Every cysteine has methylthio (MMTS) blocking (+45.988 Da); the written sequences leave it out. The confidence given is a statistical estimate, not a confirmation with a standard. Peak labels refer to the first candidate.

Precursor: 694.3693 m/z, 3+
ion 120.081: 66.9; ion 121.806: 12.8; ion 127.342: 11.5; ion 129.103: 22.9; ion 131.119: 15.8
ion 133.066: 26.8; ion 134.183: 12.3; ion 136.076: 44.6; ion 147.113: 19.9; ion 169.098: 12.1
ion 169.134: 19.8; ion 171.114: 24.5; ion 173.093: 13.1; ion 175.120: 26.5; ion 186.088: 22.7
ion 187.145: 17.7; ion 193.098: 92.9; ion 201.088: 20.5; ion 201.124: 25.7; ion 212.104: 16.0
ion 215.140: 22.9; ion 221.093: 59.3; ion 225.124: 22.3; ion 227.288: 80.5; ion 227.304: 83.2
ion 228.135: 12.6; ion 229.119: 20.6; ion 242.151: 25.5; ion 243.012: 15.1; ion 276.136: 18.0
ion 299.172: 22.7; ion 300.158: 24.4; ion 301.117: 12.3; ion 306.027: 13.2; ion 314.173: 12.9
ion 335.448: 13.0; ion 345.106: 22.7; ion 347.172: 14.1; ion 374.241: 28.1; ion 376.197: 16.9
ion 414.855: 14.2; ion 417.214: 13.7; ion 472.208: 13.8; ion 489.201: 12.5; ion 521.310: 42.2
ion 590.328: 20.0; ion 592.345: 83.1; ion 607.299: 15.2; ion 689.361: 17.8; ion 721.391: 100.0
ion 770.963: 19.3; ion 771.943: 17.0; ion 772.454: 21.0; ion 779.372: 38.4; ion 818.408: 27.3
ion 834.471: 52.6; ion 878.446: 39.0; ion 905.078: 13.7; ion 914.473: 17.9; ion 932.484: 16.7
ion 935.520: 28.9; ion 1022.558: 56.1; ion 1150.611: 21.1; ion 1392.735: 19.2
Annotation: 147.113 -> y1 | 374.241 -> y3 | 521.310 -> y4 | 592.345 -> y5 | 721.391 -> y6 | 834.471 -> y7 | 935.520 -> y8 | 1022.558 -> y9 | 1150.611 -> y10 | 1392.735 -> y12 | 221.093 -> b2 | 689.361 -> b7 | 818.408 -> b8 | 129.103 -> y1-H2O | 914.473 -> b9-NH3 | 193.098 -> a2 | 171.114 -> internal LG | 173.093 -> internal AE-CO | 186.088 -> internal GQ | 187.145 -> internal TL-CO | 201.088 -> internal AE | 215.140 -> internal TL | 228.135 -> internal QV | 242.151 -> internal LQ | 276.136 -> internal FQ | 299.172 -> internal LGQ | 300.158 -> internal VAE | 314.173 -> internal AEL | 347.172 -> internal AFQ | 120.081 -> imm F | 136.076 -> imm Y
Proposed peptide: GYLGQVAELQSTLEAFQVK [very high, 99%]
Chemical formula: C94H149N23O30 | Monoisotopic mass: 2080.0841 Da | Error: +1.0 ppm | Matched intensity: 59% | Bonds covered: 12 of 18 | Precursor neutral mass: 2080.086 Da

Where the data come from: The sample was taken from Arabidopsis thaliana. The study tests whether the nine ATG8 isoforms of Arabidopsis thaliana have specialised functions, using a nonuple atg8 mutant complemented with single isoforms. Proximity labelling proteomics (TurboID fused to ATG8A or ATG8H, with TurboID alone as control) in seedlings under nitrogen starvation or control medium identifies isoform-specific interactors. Sample details: strain: Col-0; material: seedlings, 7-day-old; extract: streptavidin pull-down of biotinylated proteins, on-bead trypsin digest. Proteins were cut into peptides with trypsin. The fragmentation method was HCD, and the measurements were made on Orbitrap Exploris 480.